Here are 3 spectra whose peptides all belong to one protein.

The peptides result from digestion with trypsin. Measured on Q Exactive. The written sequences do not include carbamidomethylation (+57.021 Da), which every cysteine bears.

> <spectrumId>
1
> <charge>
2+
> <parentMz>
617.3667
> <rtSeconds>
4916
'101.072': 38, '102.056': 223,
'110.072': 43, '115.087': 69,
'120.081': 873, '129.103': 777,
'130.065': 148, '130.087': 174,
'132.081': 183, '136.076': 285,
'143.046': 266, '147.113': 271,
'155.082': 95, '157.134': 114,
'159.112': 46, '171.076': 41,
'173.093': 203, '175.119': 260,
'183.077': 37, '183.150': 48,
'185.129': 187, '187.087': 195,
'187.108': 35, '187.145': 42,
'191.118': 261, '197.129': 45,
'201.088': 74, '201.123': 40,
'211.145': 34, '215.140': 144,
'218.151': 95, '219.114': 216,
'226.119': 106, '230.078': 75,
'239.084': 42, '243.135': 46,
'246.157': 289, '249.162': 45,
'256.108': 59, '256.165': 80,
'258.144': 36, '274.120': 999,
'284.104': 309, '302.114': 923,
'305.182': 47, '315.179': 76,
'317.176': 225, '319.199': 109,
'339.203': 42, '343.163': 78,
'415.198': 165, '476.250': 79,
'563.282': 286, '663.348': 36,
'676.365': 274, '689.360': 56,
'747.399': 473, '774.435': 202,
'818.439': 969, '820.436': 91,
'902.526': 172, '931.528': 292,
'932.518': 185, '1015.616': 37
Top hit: FALKDNILTAK
Probability correct: 99%
Identified fragments: 120.081 (F immonium), 129.103 (y1-H2O), 147.113 (y1), 191.118 (a2), 219.114 (b2), 774.435 (y7), 130.087 (y1-NH3), 902.526 (y8), 319.199 (y3), 218.151 (y2), 343.163 (internal DNI), 689.360 (b6), 201.123 (y2-NH3), 1015.616 (y9)
Likely co-fragmented peptide: DWLAALSTEAR, charge 2, m/z 616.82; its peaks: 175.119 (y1), 246.157 (y2), 302.114 (b2), 415.198 (b3), 476.250 (y4), 563.282 (y5), 676.365 (y6), 747.399 (y7), 818.439 (y8), 931.528 (y9)

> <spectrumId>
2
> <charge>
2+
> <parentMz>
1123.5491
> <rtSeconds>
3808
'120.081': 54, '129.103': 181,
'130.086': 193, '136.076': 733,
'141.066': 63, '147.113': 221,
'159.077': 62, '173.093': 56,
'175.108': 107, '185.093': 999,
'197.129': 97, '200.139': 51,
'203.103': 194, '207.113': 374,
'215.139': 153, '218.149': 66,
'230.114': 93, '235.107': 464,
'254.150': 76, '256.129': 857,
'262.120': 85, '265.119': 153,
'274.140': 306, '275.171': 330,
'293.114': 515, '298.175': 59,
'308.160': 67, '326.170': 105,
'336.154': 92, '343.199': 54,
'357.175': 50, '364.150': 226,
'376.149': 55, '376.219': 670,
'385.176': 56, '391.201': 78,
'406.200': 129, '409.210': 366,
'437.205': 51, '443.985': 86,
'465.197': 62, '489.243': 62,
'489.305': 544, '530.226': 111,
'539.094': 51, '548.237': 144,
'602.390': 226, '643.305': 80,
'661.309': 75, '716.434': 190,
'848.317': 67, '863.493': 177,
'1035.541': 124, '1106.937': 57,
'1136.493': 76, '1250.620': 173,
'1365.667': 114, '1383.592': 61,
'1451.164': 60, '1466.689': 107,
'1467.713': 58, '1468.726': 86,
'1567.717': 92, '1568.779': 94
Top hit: TTAYELTTDTNGDFNILTGAK
Probability correct: 99%
Identified fragments: 185.093 (b2-H2O), 256.129 (b3-H2O), 136.076 (Y immonium), 376.219 (y4), 489.305 (y5), 293.114 (internal YE), 235.107 (internal AY), 207.113 (internal AY-CO), 409.210 (a4), 275.171 (y3), 274.140 (b3), 602.390 (y6), 364.150 (internal AYE), 147.113 (y1), 203.103 (b2), 130.086 (y1-NH3), 716.434 (y7), 129.103 (y1-H2O), 863.493 (y8), 1250.620 (y12), 265.119 (internal YE-CO), 215.139 (internal LT), 548.237 (b5-H2O), 406.200 (internal YEL), 1035.541 (y10), 1365.667 (y13), 175.108 (a2), 1466.689 (y14), 197.129 (internal LT-H2O), 230.114 (internal TGA), 336.154 (internal TAY), 262.120 (internal FN), 661.309 (b6-H2O), 218.149 (y2), 141.066 (internal TG-H2O), 465.197 (internal TAYE), 159.077 (internal TG), 1383.592 (b13), 173.093 (internal TA), 120.081 (F immonium), 343.199 (internal LTGA), 200.139 (y2-H2O), 437.205 (b4)

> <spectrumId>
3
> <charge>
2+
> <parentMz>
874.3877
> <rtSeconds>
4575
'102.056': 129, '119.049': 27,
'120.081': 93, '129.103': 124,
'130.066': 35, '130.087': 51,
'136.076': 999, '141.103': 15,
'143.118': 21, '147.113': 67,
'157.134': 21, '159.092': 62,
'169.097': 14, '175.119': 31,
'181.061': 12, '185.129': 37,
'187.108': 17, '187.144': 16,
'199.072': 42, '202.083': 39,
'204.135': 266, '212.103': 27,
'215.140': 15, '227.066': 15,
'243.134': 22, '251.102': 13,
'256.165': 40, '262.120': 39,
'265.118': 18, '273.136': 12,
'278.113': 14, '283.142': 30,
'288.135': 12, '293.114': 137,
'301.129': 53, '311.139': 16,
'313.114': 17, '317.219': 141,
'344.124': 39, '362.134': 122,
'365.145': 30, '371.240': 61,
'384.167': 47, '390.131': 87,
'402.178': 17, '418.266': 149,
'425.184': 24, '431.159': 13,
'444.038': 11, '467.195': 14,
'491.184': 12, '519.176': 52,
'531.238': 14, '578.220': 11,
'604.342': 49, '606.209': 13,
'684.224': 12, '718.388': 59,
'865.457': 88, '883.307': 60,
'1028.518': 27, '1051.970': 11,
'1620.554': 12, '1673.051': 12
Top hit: [Gln->pyro-Glu]-QDYESNYFNWTLGK
Probability correct: 99%
Identified fragments: 136.076 (Y immonium), 204.135 (y2), 418.266 (y4), 317.219 (y3), 293.114 (internal YE), 102.056 (E immonium), 129.103 (y1-H2O), 362.134 (a3), 120.081 (F immonium), 865.457 (y7), 390.131 (b3), 147.113 (y1), 159.092 (W immonium), 883.307 (b7), 718.388 (y6), 301.129 (internal NW), 519.176 (b4), 130.087 (y1-NH3), 604.342 (y5), 384.167 (internal NWT-H2O), 199.072 (a2), 202.083 (internal SN), 262.120 (internal FN), 283.142 (internal YF-CO), 365.145 (internal SNY), 1028.518 (y8), 425.184 (internal NYF), 265.118 (internal YE-CO), 187.108 (y2-NH3), 402.178 (internal NWT), 187.144 (internal TL-CO), 311.139 (internal YF), 215.140 (internal TL), 227.066 (b2), 278.113 (internal NY), 606.209 (b5), 288.135 (internal WT), 273.136 (internal NW-CO)

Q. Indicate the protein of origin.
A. Uncharacterized protein (HMPREF9195_00473, A0AA87TFP1, Treponema medium).

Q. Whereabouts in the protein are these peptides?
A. QDYESNYFNWTLGK (46-59), TTAYELTTDTNGDFNILTGAK (138-158), FALKDNILTAK (216-226).

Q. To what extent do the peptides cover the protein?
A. The protein has 232 residues and they cover 46 of them (20%).